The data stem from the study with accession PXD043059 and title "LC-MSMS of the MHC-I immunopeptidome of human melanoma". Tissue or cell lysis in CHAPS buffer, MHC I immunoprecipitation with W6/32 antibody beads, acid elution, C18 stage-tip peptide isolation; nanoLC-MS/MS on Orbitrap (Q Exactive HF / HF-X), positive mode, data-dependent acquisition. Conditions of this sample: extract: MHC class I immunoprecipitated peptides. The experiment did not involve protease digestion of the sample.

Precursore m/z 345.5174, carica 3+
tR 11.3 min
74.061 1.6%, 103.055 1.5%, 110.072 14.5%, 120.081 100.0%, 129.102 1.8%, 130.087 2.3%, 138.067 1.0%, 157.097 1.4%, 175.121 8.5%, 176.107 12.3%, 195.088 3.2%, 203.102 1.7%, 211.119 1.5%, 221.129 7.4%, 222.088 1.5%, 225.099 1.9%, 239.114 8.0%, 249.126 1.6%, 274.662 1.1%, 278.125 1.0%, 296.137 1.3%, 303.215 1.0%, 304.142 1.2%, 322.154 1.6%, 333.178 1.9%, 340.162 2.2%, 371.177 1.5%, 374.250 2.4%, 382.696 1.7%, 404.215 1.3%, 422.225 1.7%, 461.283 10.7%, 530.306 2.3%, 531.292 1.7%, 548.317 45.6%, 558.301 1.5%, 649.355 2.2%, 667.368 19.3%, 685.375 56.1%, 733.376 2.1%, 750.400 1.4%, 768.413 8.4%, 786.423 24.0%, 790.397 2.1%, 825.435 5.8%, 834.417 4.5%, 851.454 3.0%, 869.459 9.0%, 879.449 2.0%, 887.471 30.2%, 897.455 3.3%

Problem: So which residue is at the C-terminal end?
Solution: R, arginine.

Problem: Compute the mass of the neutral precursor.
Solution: 1033.530 Da, calculated as (m/z − 1.00728) × 3.

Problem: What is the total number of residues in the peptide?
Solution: It contains 9 residues.

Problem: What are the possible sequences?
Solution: FTTHSSAKR [almost certain]

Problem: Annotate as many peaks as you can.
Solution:
120.081  imm(F)
685.375  y(6)
548.317  y(5)
887.471  y(8)
786.423  y(7)
667.368  y(6)-H2O
110.072  imm(H)
461.283  y(4)
869.459  y(8)-H2O
175.121  y(1)
768.413  y(7)-H2O
239.114  int. TH
221.129  a(2)
374.250  y(3)
530.306  y(5)-H2O
340.162  int. TTH
225.099  int. HS
531.292  y(5)-NH3
203.102  int. TT
249.126  b(2)
74.061  imm(T)
322.154  int. TTH-H2O
211.119  int. TH-CO
274.662  y(5)(2+)
303.215  y(2)

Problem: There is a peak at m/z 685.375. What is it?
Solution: Ion y(6) is the peak at m/z 685.375: the last 6 residues (HSSAKR), charge 1+.

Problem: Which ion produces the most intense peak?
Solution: The signal at m/z 120.081 is annotated imm(F): the immonium ion of phenylalanine.

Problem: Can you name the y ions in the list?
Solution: y1, y2, y3, y4, y5, y6, y7 and y8.

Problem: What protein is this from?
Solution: Replication termination factor 2 (RTF2, Q9BY42), residues 282 to 290.